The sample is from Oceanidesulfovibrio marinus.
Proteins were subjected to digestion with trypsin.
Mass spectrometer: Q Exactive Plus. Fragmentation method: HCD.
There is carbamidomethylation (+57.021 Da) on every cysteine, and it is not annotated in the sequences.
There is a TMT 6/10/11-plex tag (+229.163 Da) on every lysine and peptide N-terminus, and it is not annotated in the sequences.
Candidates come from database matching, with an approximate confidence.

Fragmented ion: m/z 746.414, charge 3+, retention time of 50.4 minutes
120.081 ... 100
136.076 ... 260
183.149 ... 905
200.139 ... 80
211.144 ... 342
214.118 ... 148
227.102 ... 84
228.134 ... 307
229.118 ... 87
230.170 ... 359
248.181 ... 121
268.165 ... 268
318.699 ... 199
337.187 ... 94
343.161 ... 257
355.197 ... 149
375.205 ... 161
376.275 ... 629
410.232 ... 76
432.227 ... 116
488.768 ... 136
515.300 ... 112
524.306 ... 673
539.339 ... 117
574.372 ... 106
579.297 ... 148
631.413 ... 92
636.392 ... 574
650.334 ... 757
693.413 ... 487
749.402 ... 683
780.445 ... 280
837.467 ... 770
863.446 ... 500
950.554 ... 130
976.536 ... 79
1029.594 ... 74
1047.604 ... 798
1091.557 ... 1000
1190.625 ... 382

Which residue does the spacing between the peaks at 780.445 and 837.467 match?
The observed gap, 57.022, agrees with the residue mass of glycine (G), 57.021.

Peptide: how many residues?
Residues: 17.

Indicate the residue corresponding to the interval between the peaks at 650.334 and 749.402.
The spacing of 99.068 matches valine (V), whose residue mass is 99.068.

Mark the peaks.
376.275 -> y1, 539.339 -> y2, 636.392 -> y3, 318.699 -> y3^2+, 693.413 -> y4, 780.445 -> y5, 837.467 -> y6, 950.554 -> y7, 1047.604 -> y8, 524.306 -> y8^2+, 579.297 -> b3, 650.334 -> b4, 749.402 -> b5, 863.446 -> b6, 976.536 -> b7, 1091.557 -> b8, 1190.625 -> b9, 410.232 -> y6-H2O^2+, 1029.594 -> y8-H2O, 515.300 -> y8-H2O^2+, 183.149 -> internal PI-CO, 200.139 -> internal NL-CO, 211.144 -> internal PI, 214.118 -> internal VN, 228.134 -> internal NL, 229.118 -> internal LD, 268.165 -> internal PIG, 343.161 -> internal NLD, 355.197 -> internal PIGS, 120.081 -> immonium F, 136.076 -> immonium Y, 230.170 -> whole tag

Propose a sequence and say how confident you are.
DFSAVNLDVPIGSGPYK (very high, 99%)

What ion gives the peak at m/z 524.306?
Peak m/z 524.306 -> y8^2+: the last 8 residues (PIGSGPYK), charge 2+.

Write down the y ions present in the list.
y1, y2, y3, y4, y5, y6, y7 and y8.